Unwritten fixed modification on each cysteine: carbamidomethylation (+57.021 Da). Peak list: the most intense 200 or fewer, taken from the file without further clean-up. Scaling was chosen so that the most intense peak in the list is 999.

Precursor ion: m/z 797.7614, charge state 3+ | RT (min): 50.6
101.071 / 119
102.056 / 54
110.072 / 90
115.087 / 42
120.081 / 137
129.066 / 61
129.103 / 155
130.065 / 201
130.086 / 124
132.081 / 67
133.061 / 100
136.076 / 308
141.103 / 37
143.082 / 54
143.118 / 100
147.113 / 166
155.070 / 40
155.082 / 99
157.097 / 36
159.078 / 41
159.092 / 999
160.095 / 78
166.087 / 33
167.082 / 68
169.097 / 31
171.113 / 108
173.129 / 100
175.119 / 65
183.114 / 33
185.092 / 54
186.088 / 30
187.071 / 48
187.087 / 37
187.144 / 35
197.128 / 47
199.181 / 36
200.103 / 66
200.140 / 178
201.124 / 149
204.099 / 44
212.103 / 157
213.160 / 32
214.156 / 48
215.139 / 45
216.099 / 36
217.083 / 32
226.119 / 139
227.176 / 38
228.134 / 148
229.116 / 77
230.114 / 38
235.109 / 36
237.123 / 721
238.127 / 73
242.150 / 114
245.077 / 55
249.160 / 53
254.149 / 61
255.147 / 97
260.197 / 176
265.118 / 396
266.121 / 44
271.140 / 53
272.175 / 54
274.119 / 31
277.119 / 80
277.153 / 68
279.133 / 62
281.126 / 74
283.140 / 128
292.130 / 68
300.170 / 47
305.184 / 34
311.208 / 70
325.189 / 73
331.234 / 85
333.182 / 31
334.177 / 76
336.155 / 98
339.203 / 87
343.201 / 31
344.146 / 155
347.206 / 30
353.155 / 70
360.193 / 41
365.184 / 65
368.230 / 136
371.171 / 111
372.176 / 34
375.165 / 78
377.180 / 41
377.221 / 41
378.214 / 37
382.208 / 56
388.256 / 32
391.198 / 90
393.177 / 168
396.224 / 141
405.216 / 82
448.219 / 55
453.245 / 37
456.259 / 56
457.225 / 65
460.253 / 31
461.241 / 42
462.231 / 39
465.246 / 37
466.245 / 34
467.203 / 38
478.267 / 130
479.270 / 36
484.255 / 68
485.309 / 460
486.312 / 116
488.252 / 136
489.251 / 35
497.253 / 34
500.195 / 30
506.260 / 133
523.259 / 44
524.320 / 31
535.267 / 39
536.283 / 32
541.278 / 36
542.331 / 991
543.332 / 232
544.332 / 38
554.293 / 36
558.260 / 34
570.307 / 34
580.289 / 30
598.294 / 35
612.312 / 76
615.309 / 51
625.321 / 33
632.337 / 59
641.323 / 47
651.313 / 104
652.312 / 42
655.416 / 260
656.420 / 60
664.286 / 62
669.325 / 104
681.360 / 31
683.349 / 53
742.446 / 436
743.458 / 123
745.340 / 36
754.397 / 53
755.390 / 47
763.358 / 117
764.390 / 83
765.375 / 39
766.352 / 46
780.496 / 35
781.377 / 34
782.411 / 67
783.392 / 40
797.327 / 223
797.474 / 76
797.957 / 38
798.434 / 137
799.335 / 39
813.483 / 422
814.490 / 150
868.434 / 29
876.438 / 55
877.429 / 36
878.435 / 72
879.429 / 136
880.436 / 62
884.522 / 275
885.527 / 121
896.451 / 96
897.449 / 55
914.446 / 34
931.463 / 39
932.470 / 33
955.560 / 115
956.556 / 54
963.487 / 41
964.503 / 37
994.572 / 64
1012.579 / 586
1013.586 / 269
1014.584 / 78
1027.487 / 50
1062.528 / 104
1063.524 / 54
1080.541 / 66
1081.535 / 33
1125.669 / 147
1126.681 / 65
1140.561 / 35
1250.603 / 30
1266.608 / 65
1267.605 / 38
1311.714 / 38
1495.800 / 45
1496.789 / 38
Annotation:
int(AG-28) 101.071
int(AA-28) 115.087
int(AG) 129.066
y1-18 129.103
y1-17 130.086
Y immonium 136.076
int(AA) 143.082
int(GI-28) 143.118
y1 147.113
int(GP) 155.082
int(PS-28) 157.097
int(AS) 159.078
W immonium 159.092
W immonium iso1 160.095
int(PS-18) 167.082
int(GI) 171.113
int(SI-28) 173.129
int(SI-18) 183.114
int(PS) 185.092
int(GAA) 200.103
int(LN-28) 200.140
int(SI) 201.124
int(NP) 212.103
int(PGA) 226.119
int(LN) 228.134
int(AAS) 230.114
int(YA) 235.109
a2 237.123
a2 iso1 238.127
int(AGI) 242.150
int(IY-28) 249.160
y2 260.197
b2 265.118
b2 iso1 266.121
int(GAAA) 271.140
int(WI-28) 272.175
int(SW) 274.119
int(IY) 277.153
int(GPGA) 283.140
int(YAG) 292.130
int(WI) 300.170
int(LNP) 325.189
y3 331.234
int(GIY) 334.177
b3 336.155
int(PGAL) 339.203
a4 365.184
int(PSW) 371.171
int(PSW) iso1 372.176
b4-18 375.165
y4 388.256
int(YLN) 391.198
b4 393.177
int(YAGI) 405.216
a5 478.267
a5 iso1 479.270
int(PSWI) 484.255
y5 485.309
y5 iso1 486.312
b5-18 488.252
b5-18 iso1 489.251
b5 506.260
int(PSWIG) 541.278
y6 542.331
y6 iso1 543.332
y6 iso2 544.332
int(PSWIGA) 612.312
b6-18 651.313
b6-18 iso1 652.312
y7 655.416
y7 iso1 656.420
b6 669.325
y8 742.446
b7-18 764.390
b7 782.411
y9 813.483
y9 iso1 814.490
b8-18 878.435
b8-17 879.429
b8-17 iso1 880.436
y10 884.522
y10 iso1 885.527
b8 896.451
b8 iso1 897.449
y11 955.560
y11 iso1 956.556
y12-18 994.572
y12 1012.579
y12 iso1 1013.586
y12 iso2 1014.584
b10-18 1062.528
b10-18 iso1 1063.524
b10 1080.541
b10 iso1 1081.535
y13 1125.669
y13 iso1 1126.681
b11 1266.608
b11 iso1 1267.605
Proposed peptide: TYAGIYLNPSWIGAAASIGPGALK (near certain)
Modified residues: none; Monoisotopic mass: 2390.2634 Da; Bond coverage: 21 of 23; Source protein: ABC transporter (A1356_04660, A0A177PGS8); Residues: 170-193; Neutral mass: 2390.262 Da; Peptide ends: one end was not made by the enzyme

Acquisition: Species of origin: Methylomonas sp. Sample details: strain: DH-1; material: cells; medium: nitrate mineral salts medium with 20% methane. Enzyme: trypsin. Recorded with HCD fragmentation (instrument: Q Exactive Plus).